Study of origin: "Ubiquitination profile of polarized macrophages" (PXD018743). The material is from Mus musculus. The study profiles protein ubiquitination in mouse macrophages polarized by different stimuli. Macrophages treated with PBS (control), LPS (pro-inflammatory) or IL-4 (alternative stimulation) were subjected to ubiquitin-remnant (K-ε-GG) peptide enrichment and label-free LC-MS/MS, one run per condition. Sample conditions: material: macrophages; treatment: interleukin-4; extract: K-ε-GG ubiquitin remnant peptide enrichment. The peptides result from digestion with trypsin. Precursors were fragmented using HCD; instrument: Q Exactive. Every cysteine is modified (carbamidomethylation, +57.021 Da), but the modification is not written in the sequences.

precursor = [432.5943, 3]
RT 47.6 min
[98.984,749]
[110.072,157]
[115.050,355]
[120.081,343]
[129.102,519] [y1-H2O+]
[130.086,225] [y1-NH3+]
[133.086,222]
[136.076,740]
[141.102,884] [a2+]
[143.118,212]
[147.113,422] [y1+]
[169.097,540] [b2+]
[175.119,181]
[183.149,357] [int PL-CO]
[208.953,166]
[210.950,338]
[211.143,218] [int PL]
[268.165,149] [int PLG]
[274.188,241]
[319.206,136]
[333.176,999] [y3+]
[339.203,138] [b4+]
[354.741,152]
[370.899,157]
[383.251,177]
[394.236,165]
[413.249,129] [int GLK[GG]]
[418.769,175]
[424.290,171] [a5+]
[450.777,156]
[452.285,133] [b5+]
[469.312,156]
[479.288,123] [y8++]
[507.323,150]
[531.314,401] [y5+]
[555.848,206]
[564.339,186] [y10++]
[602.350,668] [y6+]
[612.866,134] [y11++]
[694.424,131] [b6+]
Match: APLGLK[GG]AVVGEK
Chance of being right: 98%
Modifications: a diglycine remnant of ubiquitin on K6
Chemical formula: C58H102N16O17
Monoisotopic mass: 1294.7609 Da
Precursor mass error: +0.1 ppm
Bonds covered: 8 of 11
Neutral mass: 1294.761 Da
Order taken from the database: L3-G4, G10-E11